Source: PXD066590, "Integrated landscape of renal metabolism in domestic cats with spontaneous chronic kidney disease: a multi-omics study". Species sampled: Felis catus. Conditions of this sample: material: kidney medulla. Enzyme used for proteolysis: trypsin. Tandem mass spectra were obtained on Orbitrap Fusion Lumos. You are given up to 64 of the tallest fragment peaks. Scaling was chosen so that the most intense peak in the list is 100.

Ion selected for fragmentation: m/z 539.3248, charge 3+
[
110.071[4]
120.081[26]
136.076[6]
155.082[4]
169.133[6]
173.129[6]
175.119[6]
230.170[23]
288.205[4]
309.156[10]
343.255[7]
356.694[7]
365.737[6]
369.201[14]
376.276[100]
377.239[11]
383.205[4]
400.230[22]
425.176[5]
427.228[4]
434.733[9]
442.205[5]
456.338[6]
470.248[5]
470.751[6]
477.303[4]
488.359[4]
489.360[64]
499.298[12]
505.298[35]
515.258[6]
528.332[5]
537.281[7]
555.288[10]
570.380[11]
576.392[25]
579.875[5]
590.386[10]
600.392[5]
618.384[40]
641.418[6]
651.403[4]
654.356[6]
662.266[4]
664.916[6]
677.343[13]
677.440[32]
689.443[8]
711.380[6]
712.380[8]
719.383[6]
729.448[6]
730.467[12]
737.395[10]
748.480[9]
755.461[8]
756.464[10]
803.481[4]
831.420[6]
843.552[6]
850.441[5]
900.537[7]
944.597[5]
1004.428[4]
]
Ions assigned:
y1+	376.276
y2+	489.360
y3+	576.392
y4+	677.440
y5+	748.480
b4+	442.205
b5+	555.288
b6+	654.356
y5-H2O+	730.467
y5-H2O++	365.737
y6-H2O+	843.552
y7-H2O+	944.597
b4-NH3+	425.176
b5-H2O+	537.281
b7-H2O+	737.395
AQNI internal	427.228
cleaved tag	230.170
Putative peptide: QAQNIVTLATSIK[TMT6plex]
Probability correct: 99%
Modifications: a TMT 6/10/11-plex tag on K13
Calculated mass: 1614.9508 Da
Precursor error: +1.1 ppm
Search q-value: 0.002
Protein's organism: Felis catus
Precursor neutral mass: 1614.953 Da
Order not fixed by the main ion series: Q1-N4, T7-L8